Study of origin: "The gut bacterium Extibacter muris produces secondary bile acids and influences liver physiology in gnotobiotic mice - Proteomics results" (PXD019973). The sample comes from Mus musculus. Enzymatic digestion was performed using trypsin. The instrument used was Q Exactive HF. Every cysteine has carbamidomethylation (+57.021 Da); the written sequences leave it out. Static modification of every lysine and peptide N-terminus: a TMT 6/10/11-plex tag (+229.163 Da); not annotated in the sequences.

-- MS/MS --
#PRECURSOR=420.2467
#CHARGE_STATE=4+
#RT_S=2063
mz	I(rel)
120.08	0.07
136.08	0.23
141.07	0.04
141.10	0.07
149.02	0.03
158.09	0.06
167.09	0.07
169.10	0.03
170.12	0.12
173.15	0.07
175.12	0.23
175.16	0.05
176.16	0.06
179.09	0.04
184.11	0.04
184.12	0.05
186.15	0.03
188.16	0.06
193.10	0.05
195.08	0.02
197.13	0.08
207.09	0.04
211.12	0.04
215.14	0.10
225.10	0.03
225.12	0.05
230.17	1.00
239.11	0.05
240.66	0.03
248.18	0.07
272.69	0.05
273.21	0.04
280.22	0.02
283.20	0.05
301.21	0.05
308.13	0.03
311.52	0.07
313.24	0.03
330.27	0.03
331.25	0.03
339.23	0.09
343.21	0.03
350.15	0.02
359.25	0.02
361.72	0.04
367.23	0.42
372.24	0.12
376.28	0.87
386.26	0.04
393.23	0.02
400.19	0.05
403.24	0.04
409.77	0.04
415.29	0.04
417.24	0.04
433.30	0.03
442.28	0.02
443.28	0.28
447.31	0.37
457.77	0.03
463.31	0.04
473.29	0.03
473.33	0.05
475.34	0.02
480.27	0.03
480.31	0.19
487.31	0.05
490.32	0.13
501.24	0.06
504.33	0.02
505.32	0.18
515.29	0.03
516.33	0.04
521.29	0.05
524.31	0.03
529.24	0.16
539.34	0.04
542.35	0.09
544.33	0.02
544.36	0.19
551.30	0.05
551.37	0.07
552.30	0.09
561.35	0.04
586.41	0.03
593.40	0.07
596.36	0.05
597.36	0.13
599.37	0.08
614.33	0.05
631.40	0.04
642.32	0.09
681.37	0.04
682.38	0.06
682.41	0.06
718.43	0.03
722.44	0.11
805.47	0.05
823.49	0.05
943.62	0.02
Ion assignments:
376.28 → y1 +K
447.31 → y2 +A
544.36 → y3 +P
272.69 → y3++
631.40 → y4 +S
718.43 → y5 +S
367.23 → b1 +H
184.12 → b1++
480.31 → b2 +L
240.66 → b2++
593.40 → b3 +L
722.44 → b4 +E
361.72 → b4++
823.49 → b5 +T
359.25 → y1-NH3
805.47 → b5-H2O
403.24 → b5-H2O++
515.29 → b7-H2O++
339.23 → a1
230.17 → cleaved tag
Proposed peptides: {"HLLETHSSPAK": 0.99}
PTMs: only the fixed ones
Elemental formula: C69[13C]8H126N18[15N]2O21
Calculated mass: 1676.9615 Da
Matched intensity: 44%
Cleavages seen: 10 of 10
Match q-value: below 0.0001
From protein: Aftiphilin (Aftph, Q80WT5)
Organism: Mus musculus